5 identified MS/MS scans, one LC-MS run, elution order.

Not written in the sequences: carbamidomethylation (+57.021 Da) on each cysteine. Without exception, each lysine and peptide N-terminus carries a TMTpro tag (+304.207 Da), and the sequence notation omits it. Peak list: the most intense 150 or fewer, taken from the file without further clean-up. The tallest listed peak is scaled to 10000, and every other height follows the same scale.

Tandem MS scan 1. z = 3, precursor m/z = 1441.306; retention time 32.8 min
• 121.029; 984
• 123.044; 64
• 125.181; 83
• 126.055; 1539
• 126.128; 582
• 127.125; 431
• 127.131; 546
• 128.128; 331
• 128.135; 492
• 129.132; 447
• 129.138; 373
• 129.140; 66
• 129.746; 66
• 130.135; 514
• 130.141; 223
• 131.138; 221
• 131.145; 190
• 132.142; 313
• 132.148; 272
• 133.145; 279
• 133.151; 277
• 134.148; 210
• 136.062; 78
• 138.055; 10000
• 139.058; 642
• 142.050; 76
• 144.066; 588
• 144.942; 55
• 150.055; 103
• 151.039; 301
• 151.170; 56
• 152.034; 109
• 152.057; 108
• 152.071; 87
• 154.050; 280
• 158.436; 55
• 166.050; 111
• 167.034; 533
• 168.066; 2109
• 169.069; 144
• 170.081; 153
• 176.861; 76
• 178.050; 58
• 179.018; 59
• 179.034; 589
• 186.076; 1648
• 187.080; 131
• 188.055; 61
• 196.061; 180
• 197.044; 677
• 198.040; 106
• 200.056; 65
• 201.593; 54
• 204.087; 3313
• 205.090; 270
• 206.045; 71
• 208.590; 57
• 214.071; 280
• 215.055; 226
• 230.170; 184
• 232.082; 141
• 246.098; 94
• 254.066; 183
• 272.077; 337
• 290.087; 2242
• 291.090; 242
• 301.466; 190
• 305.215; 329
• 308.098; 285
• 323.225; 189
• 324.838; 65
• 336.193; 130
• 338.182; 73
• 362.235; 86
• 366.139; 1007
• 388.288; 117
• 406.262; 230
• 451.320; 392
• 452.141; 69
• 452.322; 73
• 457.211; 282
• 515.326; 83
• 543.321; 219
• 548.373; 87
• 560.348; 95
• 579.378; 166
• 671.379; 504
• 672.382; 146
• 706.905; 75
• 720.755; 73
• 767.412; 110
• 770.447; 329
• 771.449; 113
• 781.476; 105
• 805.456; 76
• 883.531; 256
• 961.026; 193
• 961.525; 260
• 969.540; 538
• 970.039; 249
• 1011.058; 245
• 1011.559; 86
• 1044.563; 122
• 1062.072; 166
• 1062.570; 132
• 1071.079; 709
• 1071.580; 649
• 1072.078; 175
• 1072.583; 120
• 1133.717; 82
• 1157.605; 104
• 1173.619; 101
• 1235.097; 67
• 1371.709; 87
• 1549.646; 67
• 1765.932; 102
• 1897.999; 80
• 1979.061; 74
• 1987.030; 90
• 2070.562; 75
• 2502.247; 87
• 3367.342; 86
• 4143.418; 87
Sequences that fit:
1) THQVLCNTTQK carrying about 2384 Da of N-glycan of unsettled composition [90%]
Precursor neutral mass: 4320.896 Da
Interpreted peaks:
| m/z | ion |
|---|---|
| 451.320 | y(1) |
| 579.378 | y(2) |
| 781.476 | y(4) |
| 406.262 | b(1) |
| 543.321 | b(2) |
| 671.379 | b(3) |
| 336.193 | b(3)++ |
| 770.447 | b(4) |
| 883.531 | b(5) |
| 1157.605 | b(7) |
| 138.055 | HexNAc fragment oxonium |
| 144.066 | HexNAc fragment oxonium |
| 168.066 | HexNAc-2H2O oxonium |
| 186.076 | HexNAc-H2O oxonium |
| 204.087 | HexNAc oxonium |
| 366.139 | HexHexNAc oxonium |
| 969.540 | Y0++ |
| 1071.079 | Y1++ |
| 305.215 | whole tag |
| 126.128 | reporter |
| 127.125 | reporter |
| 127.131 | reporter |
| 128.128 | reporter |
| 128.135 | reporter |
| 129.132 | reporter |
| 129.138 | reporter |
| 129.140 | reporter |
| 130.135 | reporter |
| 130.141 | reporter |
| 131.138 | reporter |
| 131.145 | reporter |
| 132.142 | reporter |
| 132.148 | reporter |
| 133.145 | reporter |
| 133.151 | reporter |
| 134.148 | reporter |
| 139.058 | HexNAc fragment oxonium isotope |
| 169.069 | HexNAc-2H2O oxonium isotope |
| 187.080 | HexNAc-H2O oxonium isotope |
| 205.090 | HexNAc oxonium isotope |
| 452.322 | y(1) isotope |
| 672.382 | b(3) isotope |
| 771.449 | b(4) isotope |
| 970.039 | Y0++ isotope |
| 1071.580 | Y1++ isotope |
| 1072.078 | Y1++ 2nd isotope |
| 1072.583 | Y1++ 3rd isotope |

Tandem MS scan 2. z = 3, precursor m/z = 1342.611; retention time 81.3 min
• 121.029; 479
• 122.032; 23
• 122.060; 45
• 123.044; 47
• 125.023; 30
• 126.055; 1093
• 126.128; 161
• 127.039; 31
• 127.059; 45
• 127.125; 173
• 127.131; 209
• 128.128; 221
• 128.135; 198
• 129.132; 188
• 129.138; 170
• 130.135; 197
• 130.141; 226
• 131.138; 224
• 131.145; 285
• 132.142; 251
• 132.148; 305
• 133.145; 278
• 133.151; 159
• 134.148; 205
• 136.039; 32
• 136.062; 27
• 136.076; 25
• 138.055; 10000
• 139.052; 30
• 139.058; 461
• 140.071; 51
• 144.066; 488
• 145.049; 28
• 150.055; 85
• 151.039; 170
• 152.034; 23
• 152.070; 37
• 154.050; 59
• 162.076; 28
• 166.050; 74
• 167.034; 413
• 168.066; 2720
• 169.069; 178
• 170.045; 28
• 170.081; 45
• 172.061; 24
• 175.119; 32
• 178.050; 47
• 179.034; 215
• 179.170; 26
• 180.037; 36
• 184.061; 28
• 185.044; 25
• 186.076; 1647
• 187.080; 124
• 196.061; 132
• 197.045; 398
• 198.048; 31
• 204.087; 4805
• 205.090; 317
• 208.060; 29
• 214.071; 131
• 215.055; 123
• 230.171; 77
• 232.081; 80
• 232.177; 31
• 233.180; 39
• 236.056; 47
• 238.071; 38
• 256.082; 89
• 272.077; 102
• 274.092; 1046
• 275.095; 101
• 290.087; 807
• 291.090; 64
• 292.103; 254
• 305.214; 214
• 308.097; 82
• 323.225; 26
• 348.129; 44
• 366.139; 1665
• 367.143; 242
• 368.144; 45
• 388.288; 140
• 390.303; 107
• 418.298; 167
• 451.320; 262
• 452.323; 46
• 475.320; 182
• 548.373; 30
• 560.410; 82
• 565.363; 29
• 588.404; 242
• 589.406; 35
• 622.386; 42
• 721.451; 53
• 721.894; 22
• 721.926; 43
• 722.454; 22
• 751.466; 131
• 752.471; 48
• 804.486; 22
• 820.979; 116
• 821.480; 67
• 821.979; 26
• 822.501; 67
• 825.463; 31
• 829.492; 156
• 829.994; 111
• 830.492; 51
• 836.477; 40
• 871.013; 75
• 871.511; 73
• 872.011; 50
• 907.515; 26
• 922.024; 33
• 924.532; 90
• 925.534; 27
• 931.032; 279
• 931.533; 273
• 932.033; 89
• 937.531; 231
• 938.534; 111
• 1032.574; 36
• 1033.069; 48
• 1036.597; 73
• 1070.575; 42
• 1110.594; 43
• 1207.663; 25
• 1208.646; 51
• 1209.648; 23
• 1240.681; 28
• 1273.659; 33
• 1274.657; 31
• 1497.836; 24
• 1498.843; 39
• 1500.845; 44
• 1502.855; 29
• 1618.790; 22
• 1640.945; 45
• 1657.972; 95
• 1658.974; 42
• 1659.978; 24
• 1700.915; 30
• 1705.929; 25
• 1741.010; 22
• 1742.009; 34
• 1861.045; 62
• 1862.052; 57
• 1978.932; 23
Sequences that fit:
1) LGIYADVGN[Glycan:HexNAc4Hex6NeuAc2]K picked at isotope +1 [90%]
Calculated mass: 4023.7949 Da
Bonds covered: 6 of 9
Precursor neutral mass: 4024.811 Da (M+1 peak)
Interpreted peaks:
| m/z | ion |
|---|---|
| 451.320 | y(1) |
| 418.298 | b(1) |
| 475.320 | b(2) |
| 588.404 | b(3) |
| 751.466 | b(4) |
| 937.531 | b(6) |
| 390.303 | a(1) |
| 138.055 | HexNAc fragment oxonium |
| 144.066 | HexNAc fragment oxonium |
| 168.066 | HexNAc-2H2O oxonium |
| 186.076 | HexNAc-H2O oxonium |
| 204.087 | HexNAc oxonium |
| 274.092 | NeuAc-H2O oxonium |
| 292.103 | NeuAc oxonium |
| 366.139 | HexHexNAc oxonium |
| 829.492 | Y0++ |
| 931.032 | Y1++ |
| 305.214 | whole tag |
| 126.128 | reporter |
| 127.125 | reporter |
| 127.131 | reporter |
| 128.128 | reporter |
| 128.135 | reporter |
| 129.132 | reporter |
| 129.138 | reporter |
| 130.135 | reporter |
| 130.141 | reporter |
| 131.138 | reporter |
| 131.145 | reporter |
| 132.142 | reporter |
| 132.148 | reporter |
| 133.145 | reporter |
| 133.151 | reporter |
| 134.148 | reporter |
| 139.058 | HexNAc fragment oxonium isotope |
| 169.069 | HexNAc-2H2O oxonium isotope |
| 187.080 | HexNAc-H2O oxonium isotope |
| 205.090 | HexNAc oxonium isotope |
| 275.095 | NeuAc-H2O oxonium isotope |
| 367.143 | HexHexNAc oxonium isotope |
| 368.144 | HexHexNAc oxonium 2nd isotope |
| 452.323 | y(1) isotope |
| 589.406 | b(3) isotope |
| 752.471 | b(4) isotope |
| 829.994 | Y0++ isotope |
| 830.492 | Y0++ 2nd isotope |
| 931.533 | Y1++ isotope |
| 932.033 | Y1++ 2nd isotope |
| 938.534 | b(6) isotope |

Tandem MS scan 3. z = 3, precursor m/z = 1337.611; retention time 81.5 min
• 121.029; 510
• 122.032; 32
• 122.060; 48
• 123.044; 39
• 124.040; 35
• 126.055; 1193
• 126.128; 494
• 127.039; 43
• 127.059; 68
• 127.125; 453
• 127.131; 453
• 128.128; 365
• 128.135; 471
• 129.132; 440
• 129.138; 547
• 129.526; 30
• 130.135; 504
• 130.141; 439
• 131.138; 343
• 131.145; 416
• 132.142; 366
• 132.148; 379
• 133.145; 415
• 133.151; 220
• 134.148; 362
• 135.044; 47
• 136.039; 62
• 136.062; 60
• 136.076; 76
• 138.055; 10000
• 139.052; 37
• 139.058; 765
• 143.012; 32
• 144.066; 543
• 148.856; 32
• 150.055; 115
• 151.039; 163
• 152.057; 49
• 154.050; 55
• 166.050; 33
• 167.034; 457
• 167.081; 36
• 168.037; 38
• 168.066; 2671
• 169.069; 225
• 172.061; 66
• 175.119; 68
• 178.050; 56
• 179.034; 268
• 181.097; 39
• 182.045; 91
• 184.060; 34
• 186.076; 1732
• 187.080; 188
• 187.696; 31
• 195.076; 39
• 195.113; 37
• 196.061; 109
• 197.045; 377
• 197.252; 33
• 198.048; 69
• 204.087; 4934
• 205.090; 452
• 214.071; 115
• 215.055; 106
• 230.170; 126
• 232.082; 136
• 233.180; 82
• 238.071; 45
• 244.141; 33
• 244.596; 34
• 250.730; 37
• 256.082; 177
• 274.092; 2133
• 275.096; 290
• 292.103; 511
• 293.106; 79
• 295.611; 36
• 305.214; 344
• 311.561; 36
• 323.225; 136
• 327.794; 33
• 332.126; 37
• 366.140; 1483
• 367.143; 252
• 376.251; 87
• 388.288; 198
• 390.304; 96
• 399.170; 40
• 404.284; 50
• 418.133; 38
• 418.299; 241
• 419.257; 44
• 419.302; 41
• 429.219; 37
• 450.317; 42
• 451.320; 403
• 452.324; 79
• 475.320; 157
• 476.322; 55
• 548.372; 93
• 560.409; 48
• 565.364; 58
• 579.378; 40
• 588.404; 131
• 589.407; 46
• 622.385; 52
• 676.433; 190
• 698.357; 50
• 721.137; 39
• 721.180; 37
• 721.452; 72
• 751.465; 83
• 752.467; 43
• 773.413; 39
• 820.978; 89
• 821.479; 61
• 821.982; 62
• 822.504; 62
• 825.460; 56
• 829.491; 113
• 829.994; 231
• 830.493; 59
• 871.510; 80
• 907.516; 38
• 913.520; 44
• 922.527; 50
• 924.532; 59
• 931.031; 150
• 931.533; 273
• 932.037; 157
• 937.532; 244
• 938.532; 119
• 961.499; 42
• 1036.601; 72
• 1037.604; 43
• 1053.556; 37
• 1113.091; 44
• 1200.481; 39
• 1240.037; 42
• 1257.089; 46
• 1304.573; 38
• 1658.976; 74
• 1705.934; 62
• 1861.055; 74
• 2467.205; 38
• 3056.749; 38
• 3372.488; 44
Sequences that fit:
1) LGIYADVGNK carrying about 2353 Da of N-glycan of unsettled composition [90%]
Precursor neutral mass: 4009.811 Da
Interpreted peaks:
| m/z | ion |
|---|---|
| 451.320 | y(1) |
| 418.299 | b(1) |
| 475.320 | b(2) |
| 588.404 | b(3) |
| 937.532 | b(6) |
| 138.055 | HexNAc fragment oxonium |
| 144.066 | HexNAc fragment oxonium |
| 168.066 | HexNAc-2H2O oxonium |
| 186.076 | HexNAc-H2O oxonium |
| 204.087 | HexNAc oxonium |
| 366.140 | HexHexNAc oxonium |
| 829.491 | Y0++ |
| 931.031 | Y1++ |
| 305.214 | whole tag |
| 126.128 | reporter |
| 127.125 | reporter |
| 127.131 | reporter |
| 128.128 | reporter |
| 128.135 | reporter |
| 129.132 | reporter |
| 129.138 | reporter |
| 130.135 | reporter |
| 130.141 | reporter |
| 131.138 | reporter |
| 131.145 | reporter |
| 132.142 | reporter |
| 132.148 | reporter |
| 133.145 | reporter |
| 133.151 | reporter |
| 134.148 | reporter |
| 139.058 | HexNAc fragment oxonium isotope |
| 169.069 | HexNAc-2H2O oxonium isotope |
| 187.080 | HexNAc-H2O oxonium isotope |
| 205.090 | HexNAc oxonium isotope |
| 367.143 | HexHexNAc oxonium isotope |
| 419.302 | b(1) isotope |
| 452.324 | y(1) isotope |
| 476.322 | b(2) isotope |
| 589.407 | b(3) isotope |
| 931.533 | Y1++ isotope |
| 932.037 | Y1++ 2nd isotope |
| 938.532 | b(6) isotope |

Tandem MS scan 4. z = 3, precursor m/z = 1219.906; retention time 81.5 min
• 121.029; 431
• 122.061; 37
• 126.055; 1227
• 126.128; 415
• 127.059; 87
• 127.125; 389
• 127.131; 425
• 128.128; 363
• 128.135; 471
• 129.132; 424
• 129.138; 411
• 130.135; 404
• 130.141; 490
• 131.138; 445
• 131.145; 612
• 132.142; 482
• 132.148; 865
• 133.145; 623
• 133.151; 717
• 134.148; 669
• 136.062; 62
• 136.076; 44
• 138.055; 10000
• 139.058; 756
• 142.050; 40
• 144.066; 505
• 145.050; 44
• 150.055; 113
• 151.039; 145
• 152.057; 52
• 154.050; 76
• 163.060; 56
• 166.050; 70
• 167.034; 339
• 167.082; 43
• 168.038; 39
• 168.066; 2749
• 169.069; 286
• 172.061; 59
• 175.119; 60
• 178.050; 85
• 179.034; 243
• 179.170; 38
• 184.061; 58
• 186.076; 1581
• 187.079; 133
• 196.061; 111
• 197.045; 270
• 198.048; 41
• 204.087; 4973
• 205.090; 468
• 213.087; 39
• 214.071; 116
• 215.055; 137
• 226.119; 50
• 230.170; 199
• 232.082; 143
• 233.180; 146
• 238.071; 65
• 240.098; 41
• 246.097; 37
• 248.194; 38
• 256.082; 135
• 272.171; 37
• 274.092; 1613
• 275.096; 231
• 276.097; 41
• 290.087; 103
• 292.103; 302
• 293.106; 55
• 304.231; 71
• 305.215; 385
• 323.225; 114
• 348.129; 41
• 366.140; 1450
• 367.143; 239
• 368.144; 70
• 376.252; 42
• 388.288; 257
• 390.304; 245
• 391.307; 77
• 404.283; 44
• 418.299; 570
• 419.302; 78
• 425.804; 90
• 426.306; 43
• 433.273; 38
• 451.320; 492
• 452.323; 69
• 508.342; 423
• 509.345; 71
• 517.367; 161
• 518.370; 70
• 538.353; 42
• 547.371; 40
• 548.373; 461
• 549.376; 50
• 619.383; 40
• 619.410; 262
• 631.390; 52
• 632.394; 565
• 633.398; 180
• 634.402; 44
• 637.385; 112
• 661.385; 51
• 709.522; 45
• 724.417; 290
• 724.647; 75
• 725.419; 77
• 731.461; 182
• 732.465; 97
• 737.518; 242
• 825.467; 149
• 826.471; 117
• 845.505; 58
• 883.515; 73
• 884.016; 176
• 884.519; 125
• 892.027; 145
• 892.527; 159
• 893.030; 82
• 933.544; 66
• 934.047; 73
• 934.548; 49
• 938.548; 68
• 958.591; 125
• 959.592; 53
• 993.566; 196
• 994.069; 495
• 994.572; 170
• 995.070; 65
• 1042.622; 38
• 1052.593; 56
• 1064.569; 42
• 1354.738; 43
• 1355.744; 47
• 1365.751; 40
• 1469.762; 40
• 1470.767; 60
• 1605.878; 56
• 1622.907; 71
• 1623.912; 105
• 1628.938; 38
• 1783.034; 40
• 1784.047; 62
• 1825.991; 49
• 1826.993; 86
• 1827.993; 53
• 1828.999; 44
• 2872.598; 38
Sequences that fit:
1) IVDVN[Glycan:HexNAc3Hex6NeuAc1]LTSEGK picked at isotope +2 [90%]
Calculated mass: 3654.6889 Da
Bonds covered: 9 of 10
Precursor neutral mass: 3656.696 Da (M+2 peak)
Interpreted peaks:
| m/z | ion |
|---|---|
| 451.320 | y(1) |
| 508.342 | y(2) |
| 637.385 | y(3) |
| 724.417 | y(4) |
| 825.467 | y(5) |
| 418.299 | b(1) |
| 517.367 | b(2) |
| 632.394 | b(3) |
| 731.461 | b(4) |
| 958.591 | b(6) |
| 390.304 | a(1) |
| 138.055 | HexNAc fragment oxonium |
| 144.066 | HexNAc fragment oxonium |
| 168.066 | HexNAc-2H2O oxonium |
| 186.076 | HexNAc-H2O oxonium |
| 204.087 | HexNAc oxonium |
| 274.092 | NeuAc-H2O oxonium |
| 292.103 | NeuAc oxonium |
| 366.140 | HexHexNAc oxonium |
| 892.027 | Y0++ |
| 993.566 | Y1++ |
| 305.215 | whole tag |
| 126.128 | reporter |
| 127.125 | reporter |
| 127.131 | reporter |
| 128.128 | reporter |
| 128.135 | reporter |
| 129.132 | reporter |
| 129.138 | reporter |
| 130.135 | reporter |
| 130.141 | reporter |
| 131.138 | reporter |
| 131.145 | reporter |
| 132.142 | reporter |
| 132.148 | reporter |
| 133.145 | reporter |
| 133.151 | reporter |
| 134.148 | reporter |
| 139.058 | HexNAc fragment oxonium isotope |
| 169.069 | HexNAc-2H2O oxonium isotope |
| 187.079 | HexNAc-H2O oxonium isotope |
| 205.090 | HexNAc oxonium isotope |
| 275.096 | NeuAc-H2O oxonium isotope |
| 276.097 | NeuAc-H2O oxonium 2nd isotope |
| 293.106 | NeuAc oxonium isotope |
| 367.143 | HexHexNAc oxonium isotope |
| 368.144 | HexHexNAc oxonium 2nd isotope |
| 391.307 | a(1) isotope |
| 419.302 | b(1) isotope |
| 452.323 | y(1) isotope |
| 509.345 | y(2) isotope |
| 518.370 | b(2) isotope |
| 633.398 | b(3) isotope |
| 634.402 | b(3) 2nd isotope |
| 725.419 | y(4) isotope |
| 732.465 | b(4) isotope |
| 826.471 | y(5) isotope |
| 892.527 | Y0++ isotope |
| 893.030 | Y0++ 2nd isotope |
| 959.592 | b(6) isotope |
| 994.069 | Y1++ isotope |
| 994.572 | Y1++ 2nd isotope |
| 995.070 | Y1++ 3rd isotope |

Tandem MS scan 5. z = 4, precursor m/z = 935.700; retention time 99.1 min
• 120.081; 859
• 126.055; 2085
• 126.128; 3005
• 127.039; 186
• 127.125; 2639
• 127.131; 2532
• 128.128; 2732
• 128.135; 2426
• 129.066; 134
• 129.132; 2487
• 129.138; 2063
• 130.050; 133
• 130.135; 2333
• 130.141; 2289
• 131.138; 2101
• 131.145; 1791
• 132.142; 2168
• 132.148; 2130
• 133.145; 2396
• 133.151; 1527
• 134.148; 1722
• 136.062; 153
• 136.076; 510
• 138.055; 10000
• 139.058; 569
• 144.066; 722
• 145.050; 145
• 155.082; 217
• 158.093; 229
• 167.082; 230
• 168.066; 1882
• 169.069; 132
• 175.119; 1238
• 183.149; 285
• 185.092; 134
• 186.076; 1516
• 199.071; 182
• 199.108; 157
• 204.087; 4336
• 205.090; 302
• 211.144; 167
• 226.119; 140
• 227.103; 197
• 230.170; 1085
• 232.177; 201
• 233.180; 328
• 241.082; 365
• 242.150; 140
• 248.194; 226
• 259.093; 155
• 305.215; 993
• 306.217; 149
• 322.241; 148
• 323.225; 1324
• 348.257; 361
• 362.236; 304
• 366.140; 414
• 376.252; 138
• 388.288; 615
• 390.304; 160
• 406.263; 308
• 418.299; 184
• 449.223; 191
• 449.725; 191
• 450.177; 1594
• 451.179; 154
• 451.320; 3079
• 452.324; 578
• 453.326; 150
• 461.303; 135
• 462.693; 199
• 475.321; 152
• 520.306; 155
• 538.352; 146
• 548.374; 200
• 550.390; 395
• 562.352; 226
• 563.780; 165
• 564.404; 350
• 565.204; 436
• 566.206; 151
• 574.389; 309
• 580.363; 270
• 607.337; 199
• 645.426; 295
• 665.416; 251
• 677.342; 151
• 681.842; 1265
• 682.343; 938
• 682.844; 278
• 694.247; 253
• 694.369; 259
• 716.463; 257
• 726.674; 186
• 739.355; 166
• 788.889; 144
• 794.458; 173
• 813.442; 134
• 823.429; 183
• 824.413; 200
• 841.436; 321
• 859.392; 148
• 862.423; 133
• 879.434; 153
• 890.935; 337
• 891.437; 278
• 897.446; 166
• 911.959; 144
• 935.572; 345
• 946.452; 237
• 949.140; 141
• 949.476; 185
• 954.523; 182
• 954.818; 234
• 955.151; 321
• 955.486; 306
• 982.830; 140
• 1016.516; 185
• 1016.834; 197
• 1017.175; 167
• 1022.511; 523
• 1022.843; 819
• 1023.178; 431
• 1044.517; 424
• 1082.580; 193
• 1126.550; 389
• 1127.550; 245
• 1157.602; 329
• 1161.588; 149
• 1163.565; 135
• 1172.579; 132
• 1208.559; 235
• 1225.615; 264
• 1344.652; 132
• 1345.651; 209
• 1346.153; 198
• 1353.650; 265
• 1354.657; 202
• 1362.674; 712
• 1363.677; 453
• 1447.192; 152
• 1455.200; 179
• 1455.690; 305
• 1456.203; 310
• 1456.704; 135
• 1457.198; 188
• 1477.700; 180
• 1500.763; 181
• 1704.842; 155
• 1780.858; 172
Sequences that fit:
1) TNSSFIQGFVDHVKEDCDR with an N-glycan of about 876 Da, composition not settled, taking the precursor as the M+1 isotope peak [90%]
Precursor neutral mass: 3738.771 Da
Interpreted peaks:
| m/z | ion |
|---|---|
| 175.119 | y(1) |
| 450.177 | y(3) |
| 565.204 | y(4) |
| 694.247 | y(5) |
| 1126.550 | y(6) |
| 563.780 | y(6)++ |
| 1225.615 | y(7) |
| 1362.674 | y(8) |
| 681.842 | y(8)++ |
| 1477.700 | y(9) |
| 739.355 | y(9)++ |
| 788.889 | y(10)++ |
| 862.423 | y(11)++ |
| 1780.858 | y(12) |
| 890.935 | y(12)++ |
| 406.263 | b(1) |
| 520.306 | b(2) |
| 607.337 | b(3) |
| 694.369 | b(4) |
| 841.436 | b(5) |
| 954.523 | b(6) |
| 1082.580 | b(7) |
| 1500.763 | b(11) |
| 158.093 | y(1)-NH3 |
| 1345.651 | y(8)-NH3 |
| 946.452 | y(13)-NH3++ |
| 1163.565 | y(17)-NH3++ |
| 677.342 | b(4)-NH3 |
| 823.429 | b(5)-H2O |
| 824.413 | b(5)-NH3 |
| 813.442 | a(5) |
| 138.055 | HexNAc fragment oxonium |
| 144.066 | HexNAc fragment oxonium |
| 168.066 | HexNAc-2H2O oxonium |
| 186.076 | HexNAc-H2O oxonium |
| 204.087 | HexNAc oxonium |
| 366.140 | HexHexNAc oxonium |
| 954.818 | Y0+++ |
| 1022.511 | Y1+++ |
| 242.150 | int. IQ |
| 562.352 | int. KE |
| 120.081 | imm. F |
| 305.215 | whole tag |
| 126.128 | reporter |
| 127.125 | reporter |
| 127.131 | reporter |
| 128.128 | reporter |
| 128.135 | reporter |
| 129.132 | reporter |
| 129.138 | reporter |
| 130.135 | reporter |
| 130.141 | reporter |
| 131.138 | reporter |
| 131.145 | reporter |
| 132.142 | reporter |
| 132.148 | reporter |
| 133.145 | reporter |
| 133.151 | reporter |
| 134.148 | reporter |
| 139.058 | HexNAc fragment oxonium isotope |
| 169.069 | HexNAc-2H2O oxonium isotope |
| 205.090 | HexNAc oxonium isotope |
| 306.217 | whole tag isotope |
| 451.179 | y(3) isotope |
| 566.206 | y(4) isotope |
| 682.343 | y(8)++ isotope |
| 682.844 | y(8)++ 2nd isotope |
| 891.437 | y(12)++ isotope |
| 955.151 | Y0+++ isotope |
| 955.486 | Y0+++ 2nd isotope |
| 1022.843 | Y1+++ isotope |
| 1023.178 | Y1+++ 2nd isotope |
| 1127.550 | y(6) isotope |
| 1363.677 | y(8) isotope |

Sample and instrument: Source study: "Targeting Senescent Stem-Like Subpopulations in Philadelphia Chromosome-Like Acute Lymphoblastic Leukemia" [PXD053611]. The biological source of the sample is Mus musculus. Cells were lysed, digested, desalted and labelled with TMT16, then pooled. The pool was separated by high-pH HPLC into 40 fractions concatenated to 20. Phosphopeptides were enriched with TiO2 and analysed on a Q Exactive HF. Sample conditions: run type: fraction series; material: leukemia cells from xenograft; health: CRLF2-rearranged Ph-like B-cell acute lymphoblastic leukemia; treatment: ruxolitinib in vivo; extract: TiO2 phosphopeptide enrichment; mixed channels: ruxolitinib 0, 3, 7, 28, 56 days in two xenograft models; fraction: 17. The digesting enzyme was trypsin. Instrument used: Q Exactive HF. Fragmentation used: HCD.